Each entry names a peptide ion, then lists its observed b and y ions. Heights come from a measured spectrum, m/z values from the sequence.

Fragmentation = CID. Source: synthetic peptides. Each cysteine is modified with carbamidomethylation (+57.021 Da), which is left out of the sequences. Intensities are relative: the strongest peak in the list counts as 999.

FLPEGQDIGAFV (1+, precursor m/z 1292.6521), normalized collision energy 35
```text
358.21 : 1 [b3]
393.21 : 1 [y4]
487.26 : 5 [b4]
506.30 : 4 [y5]
544.28 : 18 [b5]
621.32 : 8 [y6]
672.34 : 56 [b6]
749.38 : 11 [y7]
787.36 : 52 [b7]
806.40 : 30 [y8]
900.45 : 173 [b8]
935.45 : 8 [y9]
957.47 : 41 [b9]
1028.50 : 284 [b10]
1032.50 : 999 [y10]
1145.58 : 7 [y11]
1175.57 : 422 [b11]
```

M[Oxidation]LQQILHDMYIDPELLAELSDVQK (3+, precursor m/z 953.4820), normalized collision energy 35
```text
275.17 : 10 [y2]
345.20 : 2 [y6^2+]
374.24 : 23 [y3]
389.19 : 1 [b3]
445.23 : 1 [y8^2+]
489.27 : 413 [y4]
498.25 : 2 [b8^2+]
501.78 : 5 [y9^2+]
558.32 : 13 [y10^2+]
563.77 : 13 [b9^2+]
576.30 : 209 [y5]
630.33 : 3 [b5]
645.30 : 54 [b10^2+]
671.37 : 88 [y12^2+]
689.38 : 142 [y6]
701.85 : 45 [b11^2+]
728.88 : 10 [y13^2+]
743.41 : 5 [b6]
759.36 : 61 [b12^2+]
785.42 : 3 [y14^2+]
807.89 : 15 [b13^2+]
818.43 : 172 [y7]
872.41 : 111 [b14^2+]
880.47 : 10 [b7]
889.46 : 271 [y8]
928.95 : 208 [b15^2+]
932.47 : 5 [y16^2+]
985.49 : 183 [b16^2+]
995.50 : 2 [b8]
1002.55 : 116 [y9]
1021.01 : 193 [b17^2+]
1058.52 : 7 [y18^2+]
1085.53 : 265 [b18^2+]
1115.06 : 56 [y19^2+]
1115.63 : 56 [y10]
1126.54 : 20 [b9]
1142.07 : 357 [b19^2+]
1171.60 : 60 [y20^2+]
1185.59 : 999 [b20^2+]
1235.63 : 1 [y21^2+]
1244.67 : 19 [y11]
1289.60 : 33 [b10]
1292.64 : 211 [b22^2+]
1299.66 : 5 [y22^2+]
1341.73 : 73 [y12]
1356.67 : 350 [b23^2+]
1402.69 : 81 [b11]
1456.75 : 66 [y13]
1517.71 : 116 [b12]
1569.84 : 8 [y14]
1732.90 : 4 [y15]
1743.81 : 1 [b14]
1856.89 : 7 [b15]
1969.98 : 3 [b16]
```

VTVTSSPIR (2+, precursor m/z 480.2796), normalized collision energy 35
```text
175.12 : 17 [y1]
201.12 : 302 [b2]
288.20 : 8 [y2]
300.19 : 35 [b3]
330.69 : 4 [y6^2+]
380.22 : 211 [y7^2+]
385.26 : 167 [y3]
401.24 : 198 [b4]
430.75 : 63 [y8^2+]
472.29 : 314 [y4]
488.27 : 15 [b5]
559.32 : 523 [y5]
575.30 : 39 [b6]
660.37 : 853 [y6]
672.36 : 2 [b7]
759.44 : 999 [y7]
785.44 : 17 [b8]
860.48 : 62 [y8]
```

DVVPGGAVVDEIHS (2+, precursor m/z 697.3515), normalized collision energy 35
```text
215.10 : 27 [b2]
243.11 : 6 [y2]
314.17 : 51 [b3]
356.19 : 4 [y3]
411.22 : 2 [b4]
435.22 : 1 [y8^2+]
468.25 : 2 [b5]
485.24 : 10 [y4]
492.24 : 1 [y10^2+]
525.27 : 4 [b6]
540.77 : 999 [y11^2+]
590.30 : 138 [y12^2+]
596.30 : 20 [b7]
600.26 : 25 [y5]
639.84 : 1 [y13^2+]
644.83 : 18 [b13^2+]
699.33 : 1 [y6]
794.44 : 14 [b9]
798.40 : 25 [y7]
869.44 : 7 [y8]
909.47 : 4 [b10]
926.46 : 11 [y9]
983.48 : 12 [y10]
1038.51 : 3 [b11]
1080.53 : 334 [y11]
1151.59 : 9 [b12]
1179.60 : 6 [y12]
```

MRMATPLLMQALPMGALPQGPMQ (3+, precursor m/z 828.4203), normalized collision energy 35
```text
278.12 : 5 [y2]
288.15 : 2 [b2]
296.14 : 6 [b5^2+]
375.17 : 30 [y3]
401.21 : 12 [b7^2+]
419.19 : 3 [b3]
432.19 : 76 [y4]
457.75 : 119 [b8^2+]
490.23 : 16 [b4]
523.27 : 238 [b9^2+]
560.25 : 13 [y5]
587.30 : 81 [b10^2+]
591.27 : 91 [b5]
622.82 : 550 [b11^2+]
657.30 : 634 [y6]
679.36 : 933 [b12^2+]
688.33 : 18 [b6]
770.39 : 170 [y7]
793.41 : 125 [b14^2+]
801.41 : 177 [b7]
841.42 : 25 [y8]
857.44 : 174 [b16^2+]
898.45 : 90 [y9]
913.98 : 999 [b17^2+]
914.50 : 999 [b8]
962.51 : 25 [b18^2+]
1026.53 : 297 [b19^2+]
1029.49 : 28 [y10]
1045.54 : 111 [b9]
1055.05 : 277 [b20^2+]
1103.57 : 37 [b21^2+]
1126.54 : 898 [y11]
1169.09 : 503 [b22^2+]
1173.59 : 13 [b10]
1176.61 : 11 [y22^2+]
1239.62 : 124 [y12]
1244.63 : 18 [b11]
1310.66 : 49 [y13]
1357.72 : 25 [b12]
1438.72 : 107 [y14]
1454.77 : 2 [b13]
1569.76 : 28 [y15]
1585.81 : 1 [b14]
1682.84 : 1 [y16]
1826.95 : 1 [b17]
```

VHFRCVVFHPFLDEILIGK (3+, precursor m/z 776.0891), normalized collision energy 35
```text
237.13 : 27 [b2]
272.20 : 9 [y5^2+]
317.22 : 108 [y3]
350.67 : 21 [b5^2+]
384.20 : 44 [b3]
394.23 : 5 [y7^2+]
400.21 : 40 [b6^2+]
430.30 : 81 [y4]
449.74 : 81 [b7^2+]
450.77 : 7 [y8^2+]
523.27 : 221 [b8^2+]
524.31 : 99 [y9^2+]
540.30 : 18 [b4]
543.39 : 89 [y5]
572.83 : 300 [y10^2+]
591.80 : 736 [b9^2+]
640.33 : 158 [b10^2+]
641.36 : 227 [y11^2+]
672.43 : 194 [y6]
700.33 : 154 [b5]
713.86 : 132 [b11^2+]
764.43 : 239 [y13^2+]
787.46 : 119 [y7]
799.40 : 68 [b6]
827.92 : 210 [b13^2+]
892.44 : 456 [b14^2+]
898.47 : 293 [b7]
900.54 : 255 [y8]
948.98 : 725 [b15^2+]
1005.52 : 515 [b16^2+]
1045.54 : 664 [b8]
1045.57 : 664 [y17^2+]
1047.61 : 297 [y9]
1062.07 : 324 [b17^2+]
1090.58 : 206 [b18^2+]
1114.10 : 27 [y18^2+]
1144.66 : 999 [y10]
1182.60 : 477 [b9]
1279.65 : 10 [b10]
1281.72 : 62 [y11]
1428.79 : 3 [y12]
```

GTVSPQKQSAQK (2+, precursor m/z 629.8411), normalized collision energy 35
```text
258.14 : 119 [b3]
345.18 : 123 [b4]
345.20 : 123 [y6^2+]
346.21 : 105 [y3]
433.24 : 83 [y4]
457.76 : 719 [y8^2+]
501.27 : 999 [y9^2+]
550.81 : 360 [y10^2+]
556.79 : 290 [b11^2+]
570.29 : 114 [b6]
689.39 : 286 [y6]
914.51 : 661 [y8]
984.51 : 298 [b10]
1001.54 : 509 [y9]
1112.57 : 270 [b11]
```

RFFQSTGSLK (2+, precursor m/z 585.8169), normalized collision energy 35
```text
253.15 : 4 [y5^2+]
260.20 : 137 [y2]
304.18 : 36 [b2]
347.23 : 87 [y3]
360.70 : 9 [y7^2+]
384.20 : 8 [b6^2+]
404.25 : 236 [y4]
434.23 : 15 [y8^2+]
451.25 : 101 [b3]
456.22 : 75 [b8^2+]
505.30 : 139 [y5]
507.77 : 7 [y9^2+]
512.76 : 13 [b9^2+]
579.30 : 288 [b4]
592.33 : 62 [y6]
666.34 : 175 [b5]
720.39 : 37 [y7]
767.38 : 217 [b6]
824.40 : 238 [b7]
867.46 : 84 [y8]
911.44 : 704 [b8]
1014.53 : 149 [y9]
1024.52 : 999 [b9]
```

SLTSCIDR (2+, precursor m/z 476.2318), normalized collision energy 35
```text
175.12 : 54 [y1]
201.12 : 229 [b2]
290.15 : 51 [y2]
302.17 : 137 [b3]
376.17 : 382 [y6^2+]
389.20 : 19 [b4]
403.23 : 85 [y3]
432.72 : 43 [y7^2+]
549.23 : 42 [b5]
563.26 : 96 [y4]
650.29 : 294 [y5]
662.32 : 13 [b6]
751.34 : 999 [y6]
777.34 : 56 [b7]
```